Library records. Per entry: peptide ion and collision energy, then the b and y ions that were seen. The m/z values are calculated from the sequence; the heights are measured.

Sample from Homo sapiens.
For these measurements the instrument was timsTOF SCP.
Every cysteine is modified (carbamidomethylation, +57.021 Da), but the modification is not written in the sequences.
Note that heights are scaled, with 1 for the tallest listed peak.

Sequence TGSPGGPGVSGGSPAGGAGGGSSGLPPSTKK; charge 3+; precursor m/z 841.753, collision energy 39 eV
457.204 ... 0.585 = b6+
586.817 ... 0.542 = y13++
611.278 ... 0.995 = b8+
657.393 ... 0.437 = y6+
679.357 ... 1.000 = y16++
710.347 ... 0.508 = b9+
763.402 ... 0.470 = y18++
797.379 ... 0.177 = b10+
827.499 ... 0.249 = y8+
863.940 ... 0.293 = y21++
907.456 ... 0.265 = y22++
914.531 ... 0.442 = y9+
998.454 ... 0.122 = b13+
1034.027 ... 0.497 = y25++
1062.538 ... 0.381 = y26++
1091.048 ... 0.602 = y27++
1139.575 ... 0.552 = y28++
1243.664 ... 0.050 = y14+

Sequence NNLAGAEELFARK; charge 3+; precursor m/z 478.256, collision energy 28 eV
303.214 ... 0.455 = y2+
342.177 ... 0.322 = b3+
374.251 ... 0.335 = y3+
413.214 ... 0.262 = b4+
470.236 ... 0.331 = b5+
482.267 ... 0.601 = y8++
510.777 ... 0.558 = y9++
521.319 ... 0.249 = y4+
546.296 ... 1.000 = y10++
634.404 ... 0.455 = y5+
659.859 ... 0.416 = y12++
763.446 ... 0.365 = y6+
799.358 ... 0.275 = b8+
892.489 ... 0.245 = y7+

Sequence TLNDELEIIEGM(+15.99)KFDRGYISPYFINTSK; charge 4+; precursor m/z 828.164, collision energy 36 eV
444.209 ... 0.904 = b4+
485.256 ... 1.000 = y8++
562.320 ... 0.320 = y5+
573.251 ... 0.504 = b5+
686.336 ... 0.080 = b6+
709.388 ... 0.608 = y6+
815.378 ... 0.088 = b7+
969.504 ... 0.576 = y8+
1056.536 ... 0.176 = y9+
1070.530 ... 0.736 = y18++
1135.052 ... 0.520 = y19++
1170.589 ... 0.424 = b10+
1191.594 ... 0.560 = y20++

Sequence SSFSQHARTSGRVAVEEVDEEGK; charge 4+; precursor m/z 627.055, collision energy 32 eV
333.177 ... 1.000 = y3+
462.219 ... 0.570 = y4+
537.230 ... 0.629 = b5+
577.246 ... 0.467 = y5+
651.819 ... 0.067 = b12++
674.289 ... 0.711 = b6+
676.315 ... 0.504 = y6+
708.852 ... 0.778 = y13++
802.892 ... 0.778 = y15++
1022.496 ... 0.859 = b19++
1033.468 ... 0.541 = y9+

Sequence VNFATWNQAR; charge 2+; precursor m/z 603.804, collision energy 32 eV
214.119 ... 0.392 = b2+
361.187 ... 0.416 = b3+
374.215 ... 0.518 = y3+
432.224 ... 0.238 = b4+
488.258 ... 0.619 = y4+
533.272 ... 0.458 = b5+
674.337 ... 0.507 = y5+
719.351 ... 0.336 = b6+
775.385 ... 1.000 = y6+
846.422 ... 0.801 = y7+
993.490 ... 0.594 = y8+
1107.533 ... 0.297 = y9+

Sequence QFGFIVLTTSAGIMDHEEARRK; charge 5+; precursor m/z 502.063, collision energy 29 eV
463.252 ... 0.759 = y7++
480.224 ... 0.688 = b4+
586.285 ... 0.575 = y9++
593.308 ... 0.525 = b5+
692.377 ... 0.511 = b6+
706.857 ... 1.000 = y12++
750.373 ... 0.830 = y13++
800.897 ... 0.887 = y14++
851.420 ... 0.575 = y15++

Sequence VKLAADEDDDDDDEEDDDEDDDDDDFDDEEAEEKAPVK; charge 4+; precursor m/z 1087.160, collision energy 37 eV
414.271 ... 0.396 = y4+
483.329 ... 0.649 = b5+
542.366 ... 0.187 = y5+
651.770 ... 0.627 = b12++
709.284 ... 0.925 = b13++
727.398 ... 0.478 = b7+
773.805 ... 0.880 = b14++
838.326 ... 0.731 = b15++
871.488 ... 0.172 = y8+
953.353 ... 0.403 = b17++
957.452 ... 0.388 = b9+
983.905 ... 0.597 = y17++
1075.388 ... 1.000 = b19++
1098.932 ... 0.597 = y19++
1163.454 ... 0.709 = y20++
1187.506 ... 0.627 = b11+
1220.967 ... 0.940 = y21++
1621.723 ... 0.067 = y14+

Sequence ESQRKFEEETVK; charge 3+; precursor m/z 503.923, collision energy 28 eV
246.181 ... 0.609 = y2+
315.172 ... 0.630 = b5++
345.140 ... 0.322 = b3+
347.229 ... 0.248 = y3+
388.706 ... 0.578 = b6++
441.216 ... 0.543 = y7++
453.227 ... 0.604 = b7++
476.271 ... 0.383 = y4+
501.242 ... 0.317 = b4+
505.264 ... 0.557 = y8++
517.749 ... 0.487 = b8++
582.270 ... 0.478 = b9++
583.314 ... 0.426 = y9++
605.314 ... 0.896 = y5+
629.337 ... 0.422 = b5+
632.794 ... 0.700 = b10++
647.344 ... 1.000 = y10++
682.328 ... 0.552 = b11++
690.859 ... 0.535 = y11++
734.357 ... 0.835 = y6+
776.405 ... 0.161 = b6+
881.425 ... 0.178 = y7+
905.448 ... 0.452 = b7+
1034.490 ... 0.313 = b8+
1264.580 ... 0.204 = b10+

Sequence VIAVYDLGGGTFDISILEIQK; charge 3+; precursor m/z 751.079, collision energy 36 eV
213.160 ... 0.288 = b2+
275.171 ... 0.428 = y2+
284.197 ... 0.261 = b3+
372.237 ... 0.191 = y6++
383.265 ... 0.334 = b4+
388.255 ... 0.308 = y3+
472.295 ... 0.408 = y8++
517.298 ... 0.458 = y4+
546.329 ... 0.251 = b5+
630.382 ... 0.666 = y5+
661.356 ... 0.425 = b6+
739.398 ... 0.184 = y14++
743.466 ... 0.676 = y6+
774.440 ... 0.344 = b7+
795.940 ... 0.398 = y15++
830.498 ... 1.000 = y7+
831.461 ... 0.258 = b8+
853.454 ... 0.258 = y16++
888.483 ... 0.261 = b9+
943.582 ... 0.157 = y8+
945.504 ... 0.271 = b10+
984.520 ... 0.201 = y18++
1046.552 ... 0.097 = b11+
1058.609 ... 0.177 = y9+
1205.678 ... 0.154 = y10+
1308.647 ... 0.117 = b13+